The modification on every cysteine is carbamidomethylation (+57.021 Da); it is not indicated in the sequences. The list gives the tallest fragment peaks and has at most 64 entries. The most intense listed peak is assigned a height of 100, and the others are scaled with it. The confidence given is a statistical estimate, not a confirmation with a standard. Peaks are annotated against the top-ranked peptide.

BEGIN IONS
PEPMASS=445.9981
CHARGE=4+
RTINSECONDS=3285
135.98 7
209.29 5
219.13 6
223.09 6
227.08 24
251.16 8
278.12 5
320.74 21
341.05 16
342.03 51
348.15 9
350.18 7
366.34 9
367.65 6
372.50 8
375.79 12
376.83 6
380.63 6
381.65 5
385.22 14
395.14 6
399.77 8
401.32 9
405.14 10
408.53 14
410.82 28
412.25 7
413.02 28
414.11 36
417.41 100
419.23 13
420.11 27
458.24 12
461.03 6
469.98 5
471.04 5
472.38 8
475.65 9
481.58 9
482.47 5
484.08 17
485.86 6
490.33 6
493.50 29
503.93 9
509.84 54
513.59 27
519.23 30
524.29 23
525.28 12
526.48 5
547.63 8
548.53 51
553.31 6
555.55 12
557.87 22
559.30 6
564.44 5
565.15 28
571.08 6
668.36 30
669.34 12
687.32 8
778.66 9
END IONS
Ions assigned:
  219.13 y4^2
  524.29 y5 +S
  687.32 y6 +Y
  493.50 y9^2 +AVK
  401.32 b3 +DER
  458.24 b4 +G
  278.12 b5^2 +P
  668.36 b6 +I
  484.08 b9^2 +KAV
  519.23 b14^3
  419.23 y4-H2O
  227.08 y2 or b2-H2O
Plausible peptides: {"DERGPIKAVKYSPIHA": "99%"}
Formula: C80H129N23O23; Precursor error: +0.1 ppm; Matched intensity: 21%; Backbone bonds with an ion: 10 of 15; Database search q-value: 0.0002; Protein match: ATP synthase subunit beta, mitochondrial (atp2, P22068); Precursor neutral mass: 1779.963 Da; Residues the ladder does not order: D1-R3, A8-V9, P13-I14, H15-A16

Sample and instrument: The material is from Schizosaccharomyces pombe OY26. Protease for the digest: Asp-N. Recorded with CID fragmentation (instrument: LTQ Orbitrap Elite). Fragment masses are of low resolution, good to about 0.5 m/z.